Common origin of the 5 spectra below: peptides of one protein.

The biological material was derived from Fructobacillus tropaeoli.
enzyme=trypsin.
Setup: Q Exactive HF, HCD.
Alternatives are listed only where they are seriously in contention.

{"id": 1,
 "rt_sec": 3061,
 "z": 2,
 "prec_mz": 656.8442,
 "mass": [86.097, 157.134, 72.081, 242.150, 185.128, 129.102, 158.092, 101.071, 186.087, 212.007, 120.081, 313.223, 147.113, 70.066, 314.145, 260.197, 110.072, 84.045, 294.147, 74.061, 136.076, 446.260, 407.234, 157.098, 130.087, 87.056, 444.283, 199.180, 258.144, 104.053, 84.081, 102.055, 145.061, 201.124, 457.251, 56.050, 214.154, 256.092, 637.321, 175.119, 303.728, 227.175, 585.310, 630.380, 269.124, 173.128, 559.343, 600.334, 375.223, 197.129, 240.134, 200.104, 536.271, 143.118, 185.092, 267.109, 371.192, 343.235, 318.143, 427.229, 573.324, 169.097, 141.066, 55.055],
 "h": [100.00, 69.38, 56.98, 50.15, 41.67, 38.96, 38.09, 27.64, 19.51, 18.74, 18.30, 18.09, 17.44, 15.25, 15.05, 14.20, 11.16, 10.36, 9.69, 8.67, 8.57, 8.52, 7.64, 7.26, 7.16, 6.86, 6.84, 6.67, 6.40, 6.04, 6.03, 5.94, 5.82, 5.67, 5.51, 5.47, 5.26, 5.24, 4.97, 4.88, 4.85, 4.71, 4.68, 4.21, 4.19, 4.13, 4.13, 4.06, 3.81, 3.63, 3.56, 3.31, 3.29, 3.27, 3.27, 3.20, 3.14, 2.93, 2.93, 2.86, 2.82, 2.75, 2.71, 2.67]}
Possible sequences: {"ALGVTSFTELM[Oxidation]K": "secure, 99%"}
Matched peaks:
72.081: imm V
74.061: imm T
84.045: imm E-H2O
84.081: imm K-NH3
86.097: imm L/I
102.055: imm E
104.053: imm M
120.081: imm F
129.102: y1-H2O
130.087: y1-NH3
147.113: y1
157.098: int GV
157.134: a2
173.128: int VT-CO
185.128: b2
201.124: int VT
214.154: a3
240.134: int GVT-H2O
242.150: b3
258.144: int GVT
294.147: y2
343.235: y3-CH4SO
407.234: y3
536.271: y4
573.324: y5-CH4SO
637.321: y5

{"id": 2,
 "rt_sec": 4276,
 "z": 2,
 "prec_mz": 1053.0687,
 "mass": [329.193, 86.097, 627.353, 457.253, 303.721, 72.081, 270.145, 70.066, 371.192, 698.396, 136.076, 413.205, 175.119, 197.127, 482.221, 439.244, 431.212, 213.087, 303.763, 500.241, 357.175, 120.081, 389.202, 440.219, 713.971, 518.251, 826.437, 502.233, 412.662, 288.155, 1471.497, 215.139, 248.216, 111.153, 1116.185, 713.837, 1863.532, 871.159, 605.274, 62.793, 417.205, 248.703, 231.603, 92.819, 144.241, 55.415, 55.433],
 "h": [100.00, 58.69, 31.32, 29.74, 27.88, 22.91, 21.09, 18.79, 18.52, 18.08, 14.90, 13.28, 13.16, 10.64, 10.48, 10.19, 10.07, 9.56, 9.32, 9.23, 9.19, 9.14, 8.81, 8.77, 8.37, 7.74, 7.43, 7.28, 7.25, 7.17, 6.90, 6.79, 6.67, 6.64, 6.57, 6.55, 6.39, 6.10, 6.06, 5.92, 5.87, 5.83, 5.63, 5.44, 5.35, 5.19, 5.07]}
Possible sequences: {"SSLTESLYATLIQAGIQPGR": "secure, 99%"}
Matched peaks:
70.066: imm P
86.097: imm L/I
136.076: imm Y
175.119: y1
197.127: int LT-H2O
215.139: int LT
270.145: b3-H2O
288.155: b3
329.193: y3
371.192: b4-H2O
389.202: b4
431.212: int SLTE
439.244: y4-H2O
440.219: y4-NH3
457.253: y4
500.241: b5-H2O
518.251: b5
605.274: b6
627.353: y6
698.396: y7
826.437: y8

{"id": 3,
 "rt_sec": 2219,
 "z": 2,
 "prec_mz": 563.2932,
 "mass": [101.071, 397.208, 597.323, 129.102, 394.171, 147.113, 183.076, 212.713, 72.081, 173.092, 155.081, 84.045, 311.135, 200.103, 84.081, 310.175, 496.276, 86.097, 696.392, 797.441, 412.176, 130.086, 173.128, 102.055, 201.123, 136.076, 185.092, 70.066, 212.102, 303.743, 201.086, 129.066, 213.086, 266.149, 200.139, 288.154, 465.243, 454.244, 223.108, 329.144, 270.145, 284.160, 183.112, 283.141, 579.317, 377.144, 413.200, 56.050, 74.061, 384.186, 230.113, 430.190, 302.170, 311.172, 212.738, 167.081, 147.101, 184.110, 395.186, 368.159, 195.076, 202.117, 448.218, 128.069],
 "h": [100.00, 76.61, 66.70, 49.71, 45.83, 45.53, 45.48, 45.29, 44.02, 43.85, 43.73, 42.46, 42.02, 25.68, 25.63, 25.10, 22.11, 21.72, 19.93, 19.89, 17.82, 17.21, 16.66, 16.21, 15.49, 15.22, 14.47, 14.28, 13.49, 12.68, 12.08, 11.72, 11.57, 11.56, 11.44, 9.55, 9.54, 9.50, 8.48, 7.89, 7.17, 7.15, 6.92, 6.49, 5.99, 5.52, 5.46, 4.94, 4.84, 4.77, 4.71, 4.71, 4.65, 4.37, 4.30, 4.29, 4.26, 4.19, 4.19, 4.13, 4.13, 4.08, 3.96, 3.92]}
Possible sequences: {"EAQTVTVSYK": "secure, 99%"}
Matched peaks:
72.081: imm V
74.061: imm T
84.045: imm E-H2O
84.081: imm K-NH3
101.071: imm Q
102.055: a1
129.102: y1-H2O
130.086: y1-NH3
136.076: imm Y
147.113: y1
173.092: a2
173.128: int TV-CO
183.076: b2-H2O
183.112: int TV-H2O
200.103: int AQ
201.086: b2
201.123: int TV
202.117: int QT-CO
212.102: int QT-H2O
230.113: int QT
270.145: int TVS-H2O
284.160: int TVT-H2O
288.154: int TVS
302.170: int TVT
310.175: y2
311.135: b3-H2O
329.144: b3
397.208: y3
430.190: b4
454.244: y8-H2O 2+
496.276: y4
579.317: y5-H2O
597.323: y5
696.392: y6
797.441: y7

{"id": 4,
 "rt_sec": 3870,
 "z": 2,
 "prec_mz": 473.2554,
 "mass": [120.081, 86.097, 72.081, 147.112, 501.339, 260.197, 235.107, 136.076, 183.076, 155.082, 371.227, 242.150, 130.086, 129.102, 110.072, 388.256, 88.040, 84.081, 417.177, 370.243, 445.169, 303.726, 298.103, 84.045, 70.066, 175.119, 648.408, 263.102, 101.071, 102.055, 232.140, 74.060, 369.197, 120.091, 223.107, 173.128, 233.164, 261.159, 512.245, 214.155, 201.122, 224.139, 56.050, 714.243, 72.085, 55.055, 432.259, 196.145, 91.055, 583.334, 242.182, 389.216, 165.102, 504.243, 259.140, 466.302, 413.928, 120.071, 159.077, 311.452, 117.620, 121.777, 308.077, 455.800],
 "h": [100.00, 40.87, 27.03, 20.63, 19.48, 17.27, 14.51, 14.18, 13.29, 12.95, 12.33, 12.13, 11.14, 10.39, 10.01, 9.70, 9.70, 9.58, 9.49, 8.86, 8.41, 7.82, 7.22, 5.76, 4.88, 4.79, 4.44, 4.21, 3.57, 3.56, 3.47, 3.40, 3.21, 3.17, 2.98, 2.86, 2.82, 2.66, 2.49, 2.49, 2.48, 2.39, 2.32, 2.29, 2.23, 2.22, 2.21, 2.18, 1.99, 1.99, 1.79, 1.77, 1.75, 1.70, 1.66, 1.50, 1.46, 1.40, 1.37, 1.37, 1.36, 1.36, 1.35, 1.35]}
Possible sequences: {"[Gln->pyro-Glu]-QADFLQIK": "secure, 99%"}
Matched peaks:
84.045: a1
84.081: imm K-NH3
86.097: imm L/I
88.040: imm D
101.071: imm Q
120.081: imm F
129.102: y1-H2O
130.086: y1-NH3
147.112: y1
155.082: a2
183.076: b2
214.155: int LQ-CO
233.164: int FL-CO
235.107: int DF-CO
242.150: int LQ
260.197: y2
261.159: int FL
263.102: int DF
298.103: b3
370.243: y3-H2O
371.227: y3-NH3
388.256: y3
389.216: int FLQ
417.177: a4
445.169: b4
501.339: y4
504.243: int DFLQ
648.408: y5

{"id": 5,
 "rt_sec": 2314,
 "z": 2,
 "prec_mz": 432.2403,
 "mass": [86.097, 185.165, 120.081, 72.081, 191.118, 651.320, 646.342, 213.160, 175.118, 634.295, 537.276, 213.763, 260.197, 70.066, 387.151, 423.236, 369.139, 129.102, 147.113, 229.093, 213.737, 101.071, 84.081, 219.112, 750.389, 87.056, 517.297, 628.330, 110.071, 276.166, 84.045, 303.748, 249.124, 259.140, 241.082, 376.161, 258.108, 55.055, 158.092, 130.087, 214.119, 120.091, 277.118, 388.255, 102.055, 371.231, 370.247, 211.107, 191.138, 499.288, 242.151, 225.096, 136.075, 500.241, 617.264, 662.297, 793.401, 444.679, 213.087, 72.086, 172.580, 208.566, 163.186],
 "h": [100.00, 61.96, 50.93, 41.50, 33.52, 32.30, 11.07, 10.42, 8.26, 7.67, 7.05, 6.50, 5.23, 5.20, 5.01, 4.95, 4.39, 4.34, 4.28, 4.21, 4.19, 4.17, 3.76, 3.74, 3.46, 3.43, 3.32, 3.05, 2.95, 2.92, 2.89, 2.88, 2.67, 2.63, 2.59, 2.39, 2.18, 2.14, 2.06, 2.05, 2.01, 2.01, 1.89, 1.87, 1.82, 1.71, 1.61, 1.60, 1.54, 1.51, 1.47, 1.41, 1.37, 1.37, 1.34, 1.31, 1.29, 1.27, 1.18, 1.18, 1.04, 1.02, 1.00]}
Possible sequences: {"LVNNFTR": "secure, 99%"}
Matched peaks:
72.081: imm V
86.097: imm L/I
87.056: imm N
120.081: imm F
158.092: y1-NH3
175.118: y1
185.165: a2
213.160: b2
214.119: int VN
229.093: int NN
249.124: int FT
259.140: y2-NH3
276.166: y2
376.161: int NNF
423.236: y3
537.276: y4
634.295: y5-NH3
651.320: y5
750.389: y6

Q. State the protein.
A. GntR family (MngR) (FTRO_0060680, A0A3F3H4G2).

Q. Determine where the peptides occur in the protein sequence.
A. ALGVTSFTELMK (77-88), EAQTVTVSYK (93-102), LVNNFTR (147-153), SSLTESLYATLIQAGIQPGR (154-173), QADFLQIK (187-194).

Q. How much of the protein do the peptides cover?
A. The peptides cover 57 of the 232 residues, i.e. 25%.